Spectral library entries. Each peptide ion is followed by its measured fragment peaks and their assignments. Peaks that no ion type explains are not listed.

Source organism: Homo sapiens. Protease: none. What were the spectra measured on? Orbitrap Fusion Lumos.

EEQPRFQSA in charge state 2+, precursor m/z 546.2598
101.071 (9%) <Q immonium>
102.055 (2%) <a1>
120.081 (1%) <F immonium>
177.088 (14%) <y2>
231.099 (10%) <a2>
240.099 (2%) <int(EQ-H2O)>
241.083 (15%) <b2-H2O>
254.162 (1%) <int(PR)>
258.110 (6%) <int(EQ)>
259.094 (7%) <b2>
276.136 (1%) <int(FQ)>
287.136 (1%) <y3-H2O>
369.142 (17%) <b3-H2O>
387.153 (3%) <b3>
529.291 (8%) <int(QPRF)>
591.291 (1%) <y5-NH3>
608.318 (4%) <y5>
616.323 (6%) <int(PRFQS)>
622.297 (5%) <b5-H2O>
687.360 (3%) <y6-H2O>
688.344 (16%) <y6-NH3>
705.371 (100%) <y6>
769.366 (8%) <b6-H2O>
787.379 (2%) <b6>
815.418 (15%) <y7-H2O>
816.405 (5%) <y7-NH3>
833.430 (32%) <y7>
887.440 (3%) <a7>
897.425 (25%) <b7-H2O>
915.436 (14%) <b7>
962.473 (3%) <y8>
984.457 (9%) <b8-H2O>
1002.468 (1%) <b8>
Probability: 99%

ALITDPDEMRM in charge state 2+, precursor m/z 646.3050
157.134 (16%) <a2>
185.129 (19%) <b2>
187.145 (4%) <int(IT-CO)>
197.129 (1%) <int(IT-H2O)>
215.140 (5%) <int(IT)>
217.083 (1%) <int(TD)>
298.214 (7%) <b3>
312.157 (4%) <int(ITD-H2O)>
330.167 (3%) <int(ITD)>
381.251 (2%) <b4-H2O>
399.262 (4%) <b4>
437.202 (2%) <y3>
496.279 (2%) <b5-H2O>
514.289 (1%) <b5>
545.241 (1%) <y9-H2O 2+>
554.246 (1%) <y9 2+>
566.245 (6%) <y4>
681.273 (3%) <y5>
761.297 (1%) <y6-NH3>
778.326 (100%) <y6>
893.353 (35%) <y7>
976.389 (1%) <y8-H2O>
994.401 (78%) <y8>
1107.485 (31%) <y9>
Probability: 99%

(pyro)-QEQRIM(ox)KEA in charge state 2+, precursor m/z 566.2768
201.088 (5%) <y2-H2O>
347.194 (3%) <y3>
494.230 (1%) <y4>
525.244 (3%) <b4>
610.333 (5%) <a5>
638.328 (7%) <b5>
721.366 (4%) <b6-CH4SO>
785.364 (15%) <b6>
849.461 (12%) <b7-CH4SO>
891.475 (2%) <y7>
913.460 (9%) <b7>
978.504 (14%) <b8-CH4SO>
1014.507 (6%) <a8>
1024.492 (7%) <b8-H2O>
1042.504 (24%) <b8>
1131.551 (100%) <precursor>
Probability: 99%

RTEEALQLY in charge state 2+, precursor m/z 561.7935
101.071 (3%) <Q immonium>
136.076 (5%) <Y immonium>
182.082 (14%) <y1>
242.151 (3%) <int(LQ)>
295.166 (12%) <y2>
516.243 (4%) <b4>
559.286 (1%) <a5>
587.281 (36%) <b5>
672.371 (6%) <a6>
700.365 (43%) <b6>
800.429 (10%) <a7>
811.398 (2%) <b7-NH3>
828.424 (100%) <b7>
913.514 (11%) <a8>
924.482 (3%) <b8-NH3>
941.508 (25%) <b8>
Probability: 99%

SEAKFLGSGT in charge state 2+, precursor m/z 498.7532
120.081 (5%) <F immonium>
159.077 (8%) <y2-H2O>
177.088 (100%) <y2>
189.088 (50%) <a2>
200.140 (7%) <int(AK)>
217.083 (48%) <b2>
288.120 (5%) <b3>
405.215 (4%) <int(FLGS)>
416.216 (6%) <b4>
545.274 (4%) <b5-H2O>
563.285 (9%) <b5>
581.295 (6%) <y6>
691.380 (19%) <y7-H2O>
709.391 (20%) <y7>
762.418 (7%) <y8-H2O>
780.428 (90%) <y8>
792.428 (36%) <a8>
802.413 (34%) <b8-H2O>
820.423 (61%) <b8>
Probability: 99%